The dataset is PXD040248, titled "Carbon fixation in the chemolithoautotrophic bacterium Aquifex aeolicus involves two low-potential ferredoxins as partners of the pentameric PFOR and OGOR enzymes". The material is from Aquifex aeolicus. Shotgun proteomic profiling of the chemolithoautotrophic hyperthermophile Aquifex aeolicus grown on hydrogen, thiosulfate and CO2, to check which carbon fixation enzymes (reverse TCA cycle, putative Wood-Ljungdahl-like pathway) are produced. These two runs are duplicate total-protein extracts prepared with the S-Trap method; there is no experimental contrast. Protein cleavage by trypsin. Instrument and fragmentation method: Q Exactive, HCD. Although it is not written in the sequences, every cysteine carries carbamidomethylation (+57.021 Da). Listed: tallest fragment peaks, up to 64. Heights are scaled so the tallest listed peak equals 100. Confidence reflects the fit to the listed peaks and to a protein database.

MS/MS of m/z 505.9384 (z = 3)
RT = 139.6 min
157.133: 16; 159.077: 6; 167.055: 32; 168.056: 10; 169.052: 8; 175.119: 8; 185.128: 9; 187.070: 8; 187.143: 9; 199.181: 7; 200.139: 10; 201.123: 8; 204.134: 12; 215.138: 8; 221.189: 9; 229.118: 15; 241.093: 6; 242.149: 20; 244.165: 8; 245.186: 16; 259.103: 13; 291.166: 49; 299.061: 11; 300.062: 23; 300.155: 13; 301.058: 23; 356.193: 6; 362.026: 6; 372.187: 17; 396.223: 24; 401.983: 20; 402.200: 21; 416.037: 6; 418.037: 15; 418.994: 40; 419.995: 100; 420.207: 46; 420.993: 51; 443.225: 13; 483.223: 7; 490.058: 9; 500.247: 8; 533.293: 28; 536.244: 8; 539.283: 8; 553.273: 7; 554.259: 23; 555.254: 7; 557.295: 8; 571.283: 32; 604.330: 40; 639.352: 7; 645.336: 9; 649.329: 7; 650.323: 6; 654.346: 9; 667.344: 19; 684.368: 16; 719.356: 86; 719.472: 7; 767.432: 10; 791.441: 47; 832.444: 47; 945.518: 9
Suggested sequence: GSNLQAIIDAIESGK, probability 0.99
Modifications: none | Formula: C64H110N18O24 | Species: Aquifex aeolicus | Precursor neutral mass: 1514.793 Da | Order not shown by the fragments: G1-N3, G14-K15
Fragment ions: 204.13 [y2], 291.17 [y3], 420.21 [y4], 533.29 [y5], 604.33 [y6], 719.36 [y7], 832.44 [y8], 945.52 [y9], 259.10 [b3], 372.19 [b4], 500.25 [b5], 571.28 [b6], 684.37 [b7], 402.20 [y4-H2O], 241.09 [b3-H2O], 483.22 [b5-NH3], 553.27 [b6-H2O], 554.26 [b6-NH3], 667.34 [b7-NH3], 157.13 [AI-CO internal], 159.08 [DA-CO internal], 185.13 [AI internal], 187.07 [DA internal], 201.12 [ID-CO internal], 229.12 [ID internal], 242.15 [LQ internal], 300.16 [IDA internal], 356.19 [NLQ internal], 443.23 [SNLQ internal]